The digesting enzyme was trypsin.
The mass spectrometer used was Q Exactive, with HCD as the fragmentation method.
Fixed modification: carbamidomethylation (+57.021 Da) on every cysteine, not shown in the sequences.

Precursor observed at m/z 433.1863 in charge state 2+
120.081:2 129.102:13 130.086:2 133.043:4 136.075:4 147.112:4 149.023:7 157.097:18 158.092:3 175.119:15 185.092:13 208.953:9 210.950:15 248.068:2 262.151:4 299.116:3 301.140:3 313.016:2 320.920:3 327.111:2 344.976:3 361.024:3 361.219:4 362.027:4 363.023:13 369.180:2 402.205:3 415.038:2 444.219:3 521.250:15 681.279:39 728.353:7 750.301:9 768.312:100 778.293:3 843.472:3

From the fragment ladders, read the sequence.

For precursor m/z 433.1863 and charge 2+: neutral mass 864.358 Da.

Stepping through the y ions from the C-terminus, beginning from water plus a proton (19.018):
y1 175.119: +156.101 = R
y2 262.151: +87.032 = S
y3 361.219: +99.068 = V
y4 521.250: +160.031 = C(+57.02)
y5 681.279: +160.029 = C(+57.02)
y6 768.312: +87.033 = S
What is left from the last y ion to MH+: 97.05 = P

The peptide assignment is PSCCVSR, for which the calculated mass is 864.358 Da.

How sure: 99%
Explained peaks: imm. C(cam) at 133.043 | a2 at 157.097 | y1-NH3 at 158.092 | y1 at 175.119 | b2 at 185.092 | SC internal at 248.068 | y2 at 262.151 | b3-H2O at 327.111 | y3 at 361.219 | y4 at 521.250 | y5 at 681.279 | y6-H2O at 750.301 | y6 at 768.312